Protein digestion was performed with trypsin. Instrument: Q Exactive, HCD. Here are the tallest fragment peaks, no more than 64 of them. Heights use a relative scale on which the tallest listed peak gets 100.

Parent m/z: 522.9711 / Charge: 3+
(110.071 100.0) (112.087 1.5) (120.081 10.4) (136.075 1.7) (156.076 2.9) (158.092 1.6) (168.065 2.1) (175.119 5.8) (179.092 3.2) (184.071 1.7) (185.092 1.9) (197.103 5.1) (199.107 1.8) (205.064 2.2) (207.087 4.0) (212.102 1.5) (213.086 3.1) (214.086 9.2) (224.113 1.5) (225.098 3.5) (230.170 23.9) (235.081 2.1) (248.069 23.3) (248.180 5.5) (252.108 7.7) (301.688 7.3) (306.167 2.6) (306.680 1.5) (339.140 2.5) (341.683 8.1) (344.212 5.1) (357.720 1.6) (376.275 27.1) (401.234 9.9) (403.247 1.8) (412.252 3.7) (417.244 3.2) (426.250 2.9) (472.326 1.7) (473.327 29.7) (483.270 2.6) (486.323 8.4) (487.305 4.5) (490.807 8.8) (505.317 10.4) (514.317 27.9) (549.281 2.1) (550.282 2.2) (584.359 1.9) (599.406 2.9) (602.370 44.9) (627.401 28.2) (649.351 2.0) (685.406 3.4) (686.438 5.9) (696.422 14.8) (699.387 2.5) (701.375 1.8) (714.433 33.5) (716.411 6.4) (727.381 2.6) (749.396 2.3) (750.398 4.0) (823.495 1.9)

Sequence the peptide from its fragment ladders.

The precursor ion at m/z 522.9711 carries charge 3+, so its neutral mass is 1565.891 Da.

y series | from C-terminus | start H2O + H+ (19.018):
y1 376.275: +357.257 = K(+229.16)
y2 505.317: +129.042 = E
y3 602.370: +97.053 = P
y4 716.411: +114.041 = N
From the end of the y ladder to the whole peptide (MH+): 850.49 = an unread stretch

b ladder from the N-terminus, baseline proton = 1.007:
b1 344.212: +343.205 = N with the terminal +229.16
b2 401.234: +57.022 = G
b3 514.317: +113.083 = L/I
b4 627.401: +113.084 = L/I
b5 714.433: +87.032 = S

The complement of y 716.411 lies 137.06 from b 714.433: H

[TMT6plex]-NGLLSHNPEK[TMT6plex] is the matched peptide, and its calculated mass is 1565.893 Da. The steps do not tell L from I, so the letters chosen there are not shown by the ladders.

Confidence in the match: 99%
Marked peaks: 110.07 = H immonium, 197.10 = int SH-CO, 207.09 = int SH-H2O, 212.10 = int NP, 224.11 = int HN-CO, 225.10 = int SH, 230.17 = cleaved tag, 252.11 = int HN, 301.69 = y3^2, 339.14 = int SHN, 344.21 = b1, 376.28 = y1, 401.23 = b2, 417.24 = b6-H2O^2, 426.25 = b6^2, 483.27 = b7^2, 486.32 = a3, 487.31 = y2-H2O, 505.32 = y2, 514.32 = b3, 584.36 = y3-H2O, 599.41 = a4, 602.37 = y3, 627.40 = b4, 686.44 = a5, 696.42 = b5-H2O, 699.39 = y4-NH3, 714.43 = b5, 716.41 = y4